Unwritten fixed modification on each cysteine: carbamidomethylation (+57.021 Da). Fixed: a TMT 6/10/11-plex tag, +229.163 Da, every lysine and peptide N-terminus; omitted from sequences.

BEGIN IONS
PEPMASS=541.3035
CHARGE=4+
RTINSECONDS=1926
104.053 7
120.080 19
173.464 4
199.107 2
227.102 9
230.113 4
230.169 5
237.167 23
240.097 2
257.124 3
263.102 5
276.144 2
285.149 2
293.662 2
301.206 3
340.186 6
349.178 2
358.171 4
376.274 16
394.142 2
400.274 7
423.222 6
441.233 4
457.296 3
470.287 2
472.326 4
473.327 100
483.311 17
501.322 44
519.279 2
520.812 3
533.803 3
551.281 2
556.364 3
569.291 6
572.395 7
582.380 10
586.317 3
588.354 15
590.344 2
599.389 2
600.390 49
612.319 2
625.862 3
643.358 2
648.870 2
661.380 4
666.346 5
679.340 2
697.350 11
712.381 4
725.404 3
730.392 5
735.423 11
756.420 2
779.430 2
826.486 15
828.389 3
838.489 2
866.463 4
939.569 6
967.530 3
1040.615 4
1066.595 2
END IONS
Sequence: AVTVPELTQQMFDPK
How sure: very strong, 99%
Mods: only the fixed ones | Elemental formula: C92[13C]8H162N20[15N]2O28S | Theoretical neutral mass: 2161.1859 Da | Error: -0.5 ppm | Share of listed intensity explained: 81% | Cleavages seen: 12 of 14 | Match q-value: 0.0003 | Protein: Tubulin beta chain (CTHT_0041050, G0SA54) | Protein's organism: Chaetomium thermophilum | Observed mass: 2161.185 Da | Order not fixed by the main ion series: P5-E6
Ion assignments:
473.327,y2
600.390,b4
501.322,b3
237.167,y2^2+
120.080,Imm-F
483.311,b3-H2O
376.274,y1
588.354,y3
826.486,b6
735.423,y4
697.350,int(PELTQQ)
582.380,b4-H2O
227.102,int(PE)
400.274,b2
104.053,Imm-M
572.395,a4
939.569,b7
569.291,int(PELTQ)
340.186,int(PEL)
230.169,cleaved tag
263.102,int(FD)
358.171,int(TQQ)
441.233,int(PELT)
1040.615,b8
866.463,y5
230.113,int(TQ)
301.206,b1
257.124,int(QQ)
612.319,y8^2+
199.107,int(PE-CO)
394.142,int(MFD)

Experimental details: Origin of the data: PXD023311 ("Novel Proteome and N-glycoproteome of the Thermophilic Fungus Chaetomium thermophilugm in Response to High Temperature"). The sample derives from Thermochaetoides thermophila. Recorded for this sample: strain: CGMCC 3.17990; material: mycelium; medium: CCM medium; time: 3 days growth; temperature: 30, 50 and 55 °C mixed in one TMT set; fraction: 8. Digestion enzyme: trypsin. Instrument = Q Exactive Plus; fragmentation = HCD.